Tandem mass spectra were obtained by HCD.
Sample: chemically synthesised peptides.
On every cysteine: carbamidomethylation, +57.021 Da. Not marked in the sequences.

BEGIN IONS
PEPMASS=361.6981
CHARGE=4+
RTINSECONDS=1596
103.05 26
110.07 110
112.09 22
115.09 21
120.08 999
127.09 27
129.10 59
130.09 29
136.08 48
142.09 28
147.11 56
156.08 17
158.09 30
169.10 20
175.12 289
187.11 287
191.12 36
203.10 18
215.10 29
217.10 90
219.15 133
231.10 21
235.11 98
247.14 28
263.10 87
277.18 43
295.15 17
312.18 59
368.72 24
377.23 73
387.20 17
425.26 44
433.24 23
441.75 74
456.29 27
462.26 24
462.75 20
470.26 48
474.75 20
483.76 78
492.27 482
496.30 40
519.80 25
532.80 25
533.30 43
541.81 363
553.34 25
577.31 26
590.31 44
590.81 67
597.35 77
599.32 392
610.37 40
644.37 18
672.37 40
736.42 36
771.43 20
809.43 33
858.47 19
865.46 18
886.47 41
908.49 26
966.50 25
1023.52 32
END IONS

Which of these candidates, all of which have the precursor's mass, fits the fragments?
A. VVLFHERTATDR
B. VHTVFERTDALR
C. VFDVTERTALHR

C, sequence VFDVTERTALHR. Matched fragment ions of the b and y series: 1 for A, 1 for B and 11 for C.

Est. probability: 0.99
What each peak is: Imm-F = 120.08, y8²⁺ = 492.27, y10²⁺ = 599.32, y9²⁺ = 541.81, y1 = 175.12, internal-DV-CO = 187.11, a2 = 219.15, Imm-H = 110.07, internal-FD-CO = 235.11, internal-FD = 263.10, y8-NH3²⁺ = 483.76, y5 = 597.35, y7²⁺ = 441.75, y6²⁺ = 377.23, y10-NH3²⁺ = 590.81, y2 = 312.18, y3 = 425.26, y10-H2O²⁺ = 590.31, y4 = 496.30, y6-NH3 = 736.42, y1-NH3 = 158.09, internal-DV = 215.10, b2 = 247.14, y9-H2O²⁺ = 532.80, y8-NH3 = 966.50, y6-NH3²⁺ = 368.72, y7-NH3²⁺ = 433.24, Imm-R-NH3 = 112.09, internal-TE = 231.10, internal-TE-CO = 203.10, y7-NH3 = 865.46, y2-NH3 = 295.15